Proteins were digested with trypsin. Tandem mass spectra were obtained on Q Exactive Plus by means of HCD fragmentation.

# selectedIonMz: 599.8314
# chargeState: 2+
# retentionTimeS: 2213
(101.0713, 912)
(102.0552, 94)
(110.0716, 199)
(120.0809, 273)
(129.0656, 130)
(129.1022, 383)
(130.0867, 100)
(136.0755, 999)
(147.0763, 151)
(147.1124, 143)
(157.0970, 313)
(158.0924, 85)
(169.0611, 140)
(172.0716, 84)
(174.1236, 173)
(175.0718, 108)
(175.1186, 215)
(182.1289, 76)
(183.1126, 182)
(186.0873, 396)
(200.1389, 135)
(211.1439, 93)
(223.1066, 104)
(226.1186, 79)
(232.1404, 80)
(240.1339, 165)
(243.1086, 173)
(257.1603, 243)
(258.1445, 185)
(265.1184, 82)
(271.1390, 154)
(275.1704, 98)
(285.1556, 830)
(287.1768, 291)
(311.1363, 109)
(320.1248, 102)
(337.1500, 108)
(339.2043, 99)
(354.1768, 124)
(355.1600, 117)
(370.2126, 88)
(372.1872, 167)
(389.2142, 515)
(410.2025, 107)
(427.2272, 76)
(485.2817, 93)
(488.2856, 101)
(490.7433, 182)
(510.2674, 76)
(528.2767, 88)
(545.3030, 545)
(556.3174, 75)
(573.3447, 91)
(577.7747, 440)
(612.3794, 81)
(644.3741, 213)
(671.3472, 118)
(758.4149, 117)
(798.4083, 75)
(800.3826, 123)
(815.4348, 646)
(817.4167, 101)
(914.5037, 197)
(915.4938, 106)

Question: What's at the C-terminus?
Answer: Lysine, i.e. K.

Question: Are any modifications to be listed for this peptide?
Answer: The answer is no.

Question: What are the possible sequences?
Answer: VGQVGNVGVNQK (prob. 99%)

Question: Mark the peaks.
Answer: imm. Q 101.0713, a2 129.1022, y1-NH3 130.0867, y1 147.1124, b2 157.0970, a3 257.1603, y2-NH3 258.1445, internal VGN 271.1390, y2 275.1704, b3 285.1556, y3-NH3 372.1872, y3 389.2142, y4 488.2856, y5-NH3 528.2767, y5 545.3030, y6 644.3741, y7 758.4149, y8-NH3 798.4083, y8 815.4348, y9 914.5037

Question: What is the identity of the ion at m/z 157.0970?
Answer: Peak m/z 157.0970 -> b2: the first 2 residues (VG), charge 1+.

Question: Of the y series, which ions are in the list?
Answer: y1, y2, y3, y4, y5, y6, y7, y8 and y9.

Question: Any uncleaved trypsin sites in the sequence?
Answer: No missed cleavages.